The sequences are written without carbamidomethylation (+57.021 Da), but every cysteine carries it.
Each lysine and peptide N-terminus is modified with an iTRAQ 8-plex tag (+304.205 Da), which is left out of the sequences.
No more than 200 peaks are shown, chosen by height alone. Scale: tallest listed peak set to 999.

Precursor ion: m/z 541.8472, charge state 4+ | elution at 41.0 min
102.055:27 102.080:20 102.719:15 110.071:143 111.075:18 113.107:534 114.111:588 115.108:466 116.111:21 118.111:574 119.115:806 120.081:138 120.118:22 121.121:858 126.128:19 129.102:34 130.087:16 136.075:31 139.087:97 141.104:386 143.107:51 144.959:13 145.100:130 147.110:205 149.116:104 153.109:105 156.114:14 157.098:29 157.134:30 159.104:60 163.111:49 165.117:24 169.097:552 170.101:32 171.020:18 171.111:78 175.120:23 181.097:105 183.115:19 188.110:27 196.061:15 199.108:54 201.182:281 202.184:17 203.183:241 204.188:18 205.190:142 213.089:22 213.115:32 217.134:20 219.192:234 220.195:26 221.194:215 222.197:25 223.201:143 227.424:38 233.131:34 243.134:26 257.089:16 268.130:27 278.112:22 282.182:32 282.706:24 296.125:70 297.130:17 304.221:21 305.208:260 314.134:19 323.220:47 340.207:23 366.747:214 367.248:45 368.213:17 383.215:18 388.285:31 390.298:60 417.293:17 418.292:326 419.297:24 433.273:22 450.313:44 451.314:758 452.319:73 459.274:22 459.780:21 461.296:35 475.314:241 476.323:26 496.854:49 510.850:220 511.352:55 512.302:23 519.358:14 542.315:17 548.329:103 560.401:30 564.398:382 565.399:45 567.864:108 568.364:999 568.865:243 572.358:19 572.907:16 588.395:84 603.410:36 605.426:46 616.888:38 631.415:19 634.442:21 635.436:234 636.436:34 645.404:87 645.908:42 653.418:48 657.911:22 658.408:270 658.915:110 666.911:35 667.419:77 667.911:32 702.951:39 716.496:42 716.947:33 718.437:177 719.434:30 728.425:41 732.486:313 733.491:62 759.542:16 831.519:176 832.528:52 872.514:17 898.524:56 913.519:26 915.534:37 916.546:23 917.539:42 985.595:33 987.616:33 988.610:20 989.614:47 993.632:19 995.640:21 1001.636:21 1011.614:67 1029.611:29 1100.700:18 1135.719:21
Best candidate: IGLKDPTVPAIK - confident, 99%
Mods: only the fixed ones
Elemental formula: C79[13C]21H174N23[15N]3O25
Monoisotopic mass: 2163.3759 Da
Mass error: -7.5 ppm
Share of listed intensity explained: 66%
Bond coverage: 11 of 11
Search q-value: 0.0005
Precursor neutral mass: 2163.360 Da
Peaks accounted for: 113.107 -> reporter | 114.111 -> reporter | 115.108 -> reporter | 116.111 -> reporter | 118.111 -> reporter | 119.115 -> reporter | 120.118 -> reporter | 121.121 -> reporter | 169.097 -> PA internal | 170.101 -> PA internal iso1 | 171.111 -> GL internal | 181.097 -> PT-H2O internal | 199.108 -> PT internal | 282.706 -> y2^2+ | 305.208 -> cleaved tag | 314.134 -> DPT internal | 366.747 -> y4^2+ | 367.248 -> y4^2+ iso1 | 390.298 -> a1 | 418.292 -> b1 | 419.297 -> b1 iso1 | 451.314 -> y1 | 452.319 -> y1 iso1 | 475.314 -> b2 | 510.850 -> b4^2+ | 511.352 -> b4^2+ iso1 | 548.329 -> KD internal | 560.401 -> a3 | 564.398 -> y2 | 565.399 -> y2 iso1 | 568.364 -> b5^2+ | 568.865 -> b5^2+ iso1 | 588.395 -> b3 | 603.410 -> GLK internal | 616.888 -> b6^2+ | 635.436 -> y3 | 636.436 -> y3 iso1 | 658.408 -> b7-H2O^2+ | 658.915 -> b7-H2O^2+ iso1 | 667.419 -> b7^2+ | 716.947 -> b8^2+ | 718.437 -> GLKD internal | 732.486 -> y4 | 733.491 -> y4 iso1 | 1135.719 -> b5

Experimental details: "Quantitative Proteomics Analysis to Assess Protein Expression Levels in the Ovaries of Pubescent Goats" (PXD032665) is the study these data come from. The material is from Capra hircus. Recorded for this sample: strain: Anhui white goat; material: ovary; itraq mix: prepubertal and pubertal ovaries. The digest was prepared with trypsin. Instrument = Q Exactive HF.